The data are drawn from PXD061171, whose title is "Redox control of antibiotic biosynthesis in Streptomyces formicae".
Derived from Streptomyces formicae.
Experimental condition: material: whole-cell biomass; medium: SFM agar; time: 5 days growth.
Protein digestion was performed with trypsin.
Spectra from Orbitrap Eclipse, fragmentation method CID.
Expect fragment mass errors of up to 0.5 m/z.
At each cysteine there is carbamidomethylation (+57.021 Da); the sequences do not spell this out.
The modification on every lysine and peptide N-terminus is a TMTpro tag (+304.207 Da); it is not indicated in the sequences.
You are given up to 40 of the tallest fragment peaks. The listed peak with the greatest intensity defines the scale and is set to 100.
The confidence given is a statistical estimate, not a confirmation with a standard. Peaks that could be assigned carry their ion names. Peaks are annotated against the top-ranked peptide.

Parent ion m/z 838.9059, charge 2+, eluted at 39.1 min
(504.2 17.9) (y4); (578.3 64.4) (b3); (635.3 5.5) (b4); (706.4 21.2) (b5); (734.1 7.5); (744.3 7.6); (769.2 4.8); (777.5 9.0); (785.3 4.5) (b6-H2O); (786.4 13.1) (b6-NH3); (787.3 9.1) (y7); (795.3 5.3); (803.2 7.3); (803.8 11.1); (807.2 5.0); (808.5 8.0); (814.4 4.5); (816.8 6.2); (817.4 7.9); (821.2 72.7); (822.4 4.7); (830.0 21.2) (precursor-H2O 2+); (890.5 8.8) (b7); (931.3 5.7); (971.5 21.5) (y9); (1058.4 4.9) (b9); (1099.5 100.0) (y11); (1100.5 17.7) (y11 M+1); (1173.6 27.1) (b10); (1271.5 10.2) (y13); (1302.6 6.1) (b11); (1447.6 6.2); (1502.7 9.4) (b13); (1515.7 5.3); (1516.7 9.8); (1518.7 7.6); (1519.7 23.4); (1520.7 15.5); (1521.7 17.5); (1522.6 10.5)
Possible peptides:
  TGDGAPSPADEAER (0.99)
Modified residues: only the fixed ones
Precursor error: -0.1 ppm
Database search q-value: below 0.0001
Source protein: Tetratricopeptide repeat family protein (KY5_5327, A0A291QFX5)
Location: 205-218
Species: Streptomyces formicae
Measured neutral mass: 1675.797 Da
Residues the ladder does not order: G2-D3, P6-S7, P8-A9, A12-E13